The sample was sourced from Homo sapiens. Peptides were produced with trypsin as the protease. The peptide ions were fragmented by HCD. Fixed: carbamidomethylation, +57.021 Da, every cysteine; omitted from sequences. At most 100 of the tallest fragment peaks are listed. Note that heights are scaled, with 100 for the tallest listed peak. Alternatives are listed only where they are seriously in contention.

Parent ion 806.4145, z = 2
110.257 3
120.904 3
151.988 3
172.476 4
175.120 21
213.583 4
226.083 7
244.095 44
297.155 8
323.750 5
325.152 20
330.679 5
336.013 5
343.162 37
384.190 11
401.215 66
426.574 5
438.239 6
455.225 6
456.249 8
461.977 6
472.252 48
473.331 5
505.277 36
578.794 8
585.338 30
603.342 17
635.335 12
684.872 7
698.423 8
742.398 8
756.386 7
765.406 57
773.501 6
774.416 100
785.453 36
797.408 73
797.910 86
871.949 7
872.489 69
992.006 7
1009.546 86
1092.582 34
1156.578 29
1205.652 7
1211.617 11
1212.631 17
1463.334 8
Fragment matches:
ion	m/z
y1 +R	175.120
y3 +PE	401.215
y4 +A	472.252
y5 +L	585.338
y6 +I	698.423
y7 +S	785.453
y8 +S	872.489
y9 +H	1009.546
y9(2+)	505.277
y10 +M[Oxidation]	1156.578
y10(2+)	578.794
y11(2+) +L	635.335
y12(2+) +V	684.872
b2 +EN	244.095
b3 +V	343.162
b4 +L	456.249
b11	1211.617
y3-17	384.190
y4-17	455.225
y10-64	1092.582
y11-64(2+)	603.342
b2-18	226.083
b3-18	325.152
b4-18	438.239
p-64(2+)	774.416
p-18(2+)	797.408
p-17(2+)	797.910
First choice: ENVLM[Oxidation]HSSILAPER
Certainty: 99%
Formula: C68H114N20O23S
Theoretical neutral mass: 1610.8086 Da
Error: +3.6 ppm
Intensity explained: 84%
Neutral mass: 1610.814 Da
Residues the ladder does not order: E1-N2, P12-E13